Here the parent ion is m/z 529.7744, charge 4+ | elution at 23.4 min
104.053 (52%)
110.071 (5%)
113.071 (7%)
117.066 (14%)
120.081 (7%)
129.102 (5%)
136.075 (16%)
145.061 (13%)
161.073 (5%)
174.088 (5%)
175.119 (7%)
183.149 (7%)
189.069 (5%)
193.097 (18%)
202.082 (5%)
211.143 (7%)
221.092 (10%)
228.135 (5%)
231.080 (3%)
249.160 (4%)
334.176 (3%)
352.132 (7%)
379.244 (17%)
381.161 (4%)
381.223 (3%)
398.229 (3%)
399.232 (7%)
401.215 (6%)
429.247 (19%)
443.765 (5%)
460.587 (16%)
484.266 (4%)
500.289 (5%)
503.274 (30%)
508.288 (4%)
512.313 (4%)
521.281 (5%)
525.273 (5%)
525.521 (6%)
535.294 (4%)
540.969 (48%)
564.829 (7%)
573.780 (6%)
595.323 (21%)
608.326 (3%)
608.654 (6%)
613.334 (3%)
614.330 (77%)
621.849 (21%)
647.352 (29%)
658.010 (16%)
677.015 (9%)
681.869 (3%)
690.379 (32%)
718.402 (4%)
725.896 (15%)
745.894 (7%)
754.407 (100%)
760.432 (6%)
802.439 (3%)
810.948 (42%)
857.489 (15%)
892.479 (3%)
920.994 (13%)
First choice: SGMGYLGAHNLEELRNKAR
Confidence: 0.99
Alternative assignments: none
PTMs: none
Formula: C89H146N30O28S
Theoretical neutral mass: 2115.0644 Da
Precursor mass error: +2.0 ppm
Bonds covered: 14 of 18
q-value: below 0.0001
Protein match: Inosine-5'-monophosphate dehydrogenase (guaB, B2UQ38)
Neutral mass: 2115.068 Da
Order taken from the database: L14-A18
Assignments:
- y13++, 754.407
- y16+++, 614.330
- M immonium, 104.053
- y14+++, 540.969
- y14++, 810.948
- y11++, 690.379
- y13+++, 503.274
- y15+++, 595.323
- y10++, 621.849
- internal-GY-CO, 193.097
- y6++, 379.244
- y17+++, 658.010
- Y immonium, 136.075
- y11+++, 460.587
- y12++, 725.896
- a2, 117.066
- b2, 145.061
- y16++, 920.994
- internal-GY, 221.092
- y18+++, 677.015
- internal-MGY, 352.132
- y9++, 564.829
- y13-NH3++, 745.894
- y1, 175.119
- internal-ELR, 399.232
- precursor-NH3++++, 525.521
- internal-GM-CO, 161.073
- precursor-H2O++++, 525.273
- internal-GM, 189.069
- y7++, 443.765
- internal-NL, 228.135
- H immonium, 110.071
- y8++, 508.288
- y12+++, 484.266
- y10-NH3++, 613.334
- y15++, 892.479
- y11-NH3++, 681.869
- internal-GYL, 334.176
- y14-NH3++, 802.439
- internal-ELR-H2O, 381.223

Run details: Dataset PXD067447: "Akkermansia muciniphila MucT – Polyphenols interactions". organism=Akkermansia muciniphila ATCC BAA-835. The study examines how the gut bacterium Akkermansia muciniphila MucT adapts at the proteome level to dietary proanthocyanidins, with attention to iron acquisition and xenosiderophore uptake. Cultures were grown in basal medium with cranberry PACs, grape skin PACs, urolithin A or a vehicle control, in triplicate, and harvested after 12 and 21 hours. The sample: strain: MucT (ATCC BAA-835); material: cells; medium: basal medium; treatment: vehicle control; time: 21 h. The protease here was trypsin. How were the spectra acquired? On Orbitrap Exploris 480, using HCD.